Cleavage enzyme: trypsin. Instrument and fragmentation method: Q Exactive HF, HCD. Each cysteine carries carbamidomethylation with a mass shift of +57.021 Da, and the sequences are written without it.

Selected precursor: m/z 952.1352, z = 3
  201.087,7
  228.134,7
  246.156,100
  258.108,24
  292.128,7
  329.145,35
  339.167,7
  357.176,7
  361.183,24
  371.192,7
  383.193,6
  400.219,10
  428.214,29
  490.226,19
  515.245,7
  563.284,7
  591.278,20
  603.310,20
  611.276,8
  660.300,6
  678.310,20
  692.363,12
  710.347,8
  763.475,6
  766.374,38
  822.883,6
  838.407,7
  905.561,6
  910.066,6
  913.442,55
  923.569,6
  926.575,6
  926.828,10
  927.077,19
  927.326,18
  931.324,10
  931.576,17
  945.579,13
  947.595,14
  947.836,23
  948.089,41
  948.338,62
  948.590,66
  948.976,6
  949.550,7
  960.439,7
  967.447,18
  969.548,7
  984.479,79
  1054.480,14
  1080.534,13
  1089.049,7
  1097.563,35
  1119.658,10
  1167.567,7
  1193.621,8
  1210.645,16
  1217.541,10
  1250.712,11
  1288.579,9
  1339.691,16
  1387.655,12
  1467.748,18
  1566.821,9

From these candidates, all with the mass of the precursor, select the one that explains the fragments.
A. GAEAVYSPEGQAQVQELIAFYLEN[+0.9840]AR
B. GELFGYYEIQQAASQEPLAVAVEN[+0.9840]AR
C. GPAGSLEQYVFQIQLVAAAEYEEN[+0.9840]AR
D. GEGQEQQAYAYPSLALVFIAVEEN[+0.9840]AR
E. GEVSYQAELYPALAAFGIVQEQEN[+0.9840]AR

GAEAVYSPEGQAQVQELIAFYLEN[+0.9840]AR, choice A. In terms of matched b and y ions, the counts are 20 for A, 3 for B, 3 for C, 3 for D and 3 for E.

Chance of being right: 99%
Identified fragments: 201.087 [internal AE]; 228.134 [internal QV]; 246.156 [y2]; 258.108 [b3]; 329.145 [b4]; 339.167 [internal VQE-H2O]; 357.176 [internal VQE]; 361.183 [y3]; 371.192 [internal QEL]; 400.219 [a5]; 428.214 [b5]; 490.226 [y4]; 563.284 [a6]; 591.278 [b6]; 603.310 [y5]; 611.276 [internal PEGQAQ]; 660.300 [b7-H2O]; 678.310 [b7]; 766.374 [y6]; 913.442 [y7]; 967.447 [y8-NH3]; 984.479 [y8]; 1080.534 [y9-NH3]; 1089.049 [y19++]; 1097.563 [y9]; 1193.621 [y10-NH3]; 1210.645 [y10]; 1288.579 [b13]; 1339.691 [y11]; 1387.655 [b14]; 1467.748 [y12]; 1566.821 [y13]